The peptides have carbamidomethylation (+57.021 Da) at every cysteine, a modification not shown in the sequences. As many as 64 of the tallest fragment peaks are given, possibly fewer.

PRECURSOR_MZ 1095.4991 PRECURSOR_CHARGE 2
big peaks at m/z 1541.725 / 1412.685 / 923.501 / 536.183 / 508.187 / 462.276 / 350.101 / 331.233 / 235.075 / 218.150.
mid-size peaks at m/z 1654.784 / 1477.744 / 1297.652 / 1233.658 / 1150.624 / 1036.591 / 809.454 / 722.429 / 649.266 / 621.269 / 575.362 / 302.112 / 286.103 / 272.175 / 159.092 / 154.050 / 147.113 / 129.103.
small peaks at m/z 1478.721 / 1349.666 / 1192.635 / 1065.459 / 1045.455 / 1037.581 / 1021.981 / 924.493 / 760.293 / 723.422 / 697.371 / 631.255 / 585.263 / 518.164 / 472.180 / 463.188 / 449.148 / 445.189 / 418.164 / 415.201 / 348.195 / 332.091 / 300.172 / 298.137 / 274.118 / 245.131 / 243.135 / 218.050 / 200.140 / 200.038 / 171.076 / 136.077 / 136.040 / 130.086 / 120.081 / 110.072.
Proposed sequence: SM[Oxidation]DWIEDM[Oxidation]NLNSFLMIAK
Est. probability: 99%
Mass error: -0.3 ppm
Bonds covered: 16 of 17
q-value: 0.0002
From protein: Cytosol aminopeptidase (loopin-1, Q7K2S9)
Protein positions: 242-259
Taxon: Drosophila melanogaster
Precursor neutral mass: 2188.984 Da
Peaks accounted for:
147.113	y1
218.150	y2
331.233	y3
462.276	y4
575.362	y5
722.429	y6
809.454	y7
923.501	y8
1036.591	y9
1150.624	y10
1297.652	y11
1412.685	y12
1541.725	y13
235.075	b2
350.101	b3
536.183	b4
649.266	b5
129.103	y1-H2O
130.086	y1-NH3
200.140	y2-H2O
1233.658	y11-CH4SO
1477.744	y13-CH4SO
171.076	b2-CH4SO
286.103	b3-CH4SO
332.091	b3-H2O
472.180	b4-CH4SO
518.164	b4-H2O
585.263	b5-CH4SO
631.255	b5-H2O
760.293	b6-H2O
508.187	a4
621.269	a5
243.135	IE internal
245.131	LM internal
272.175	WI-CO internal
274.118	DW-CO internal
300.172	WI internal
302.112	DW internal
348.195	SFL internal
415.201	DWI internal
449.148	M[Oxidation]DW internal
120.081	imm. F
159.092	imm. W

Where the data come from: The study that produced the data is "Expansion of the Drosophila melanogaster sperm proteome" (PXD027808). The sample analysed here came from Drosophila melanogaster. Sperm in LDS buffer with reducing agent, 1D SDS-PAGE, in-gel trypsin digestion; nano C18 EASY-spray column, 120 min acetonitrile gradient; Q Exactive, data-dependent Top 20 MS/MS. The sample: strain: w1118; material: sperm from seminal vesicles; time: 7 days old; medium: cornmeal medium. Enzymatic digestion was performed using trypsin. Instrument used: Q Exactive.